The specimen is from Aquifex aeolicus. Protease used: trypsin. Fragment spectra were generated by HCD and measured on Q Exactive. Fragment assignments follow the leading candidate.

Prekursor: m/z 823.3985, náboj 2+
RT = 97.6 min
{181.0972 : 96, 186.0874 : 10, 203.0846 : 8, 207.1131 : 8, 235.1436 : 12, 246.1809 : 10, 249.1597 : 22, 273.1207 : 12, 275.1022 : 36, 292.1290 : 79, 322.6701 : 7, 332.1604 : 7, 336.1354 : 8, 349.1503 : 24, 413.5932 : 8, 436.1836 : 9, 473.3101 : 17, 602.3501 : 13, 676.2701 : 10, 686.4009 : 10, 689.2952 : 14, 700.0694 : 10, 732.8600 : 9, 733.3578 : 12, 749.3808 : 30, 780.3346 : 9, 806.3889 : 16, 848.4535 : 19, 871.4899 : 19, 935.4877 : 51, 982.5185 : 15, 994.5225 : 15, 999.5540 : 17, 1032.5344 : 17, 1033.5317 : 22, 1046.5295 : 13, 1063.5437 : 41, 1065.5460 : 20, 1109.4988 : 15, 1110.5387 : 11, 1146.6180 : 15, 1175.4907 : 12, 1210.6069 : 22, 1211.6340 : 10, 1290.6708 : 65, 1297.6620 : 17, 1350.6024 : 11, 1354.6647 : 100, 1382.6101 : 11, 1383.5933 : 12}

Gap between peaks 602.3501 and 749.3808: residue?
Between the peaks lies a gap of 147.0307, matching methionine (M) with oxidation, for which the residue mass is 147.0354.

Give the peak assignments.
246.1809 (y2+), 473.3101 (y4+), 602.3501 (y5+), 749.3808 (y6+), 848.4535 (y7+), 935.4877 (y8+), 1063.5437 (y9+), 1210.6069 (y10+), 1354.6647 (y12+), 292.1290 (b2+), 349.1503 (b3+), 436.1836 (b4+), 871.4899 (y8-CH4SO+), 1146.6180 (y10-CH4SO+), 1290.6708 (y12-CH4SO+), 732.8600 (y13-H2O++), 733.3578 (y13-NH3++), 275.1022 (b2-NH3+), 780.3346 (b7-H2O+), 1382.6101 (b12-H2O+), 1383.5933 (b12-NH3+), 186.0874 (int. QG), 273.1207 (int. QGS)

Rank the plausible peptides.
YQGSFQSVM(ox)ENLVK 0.99

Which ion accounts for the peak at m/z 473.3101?
At m/z 473.3101: y4+, corresponding to the last 4 residues (NLVK), charge 1+.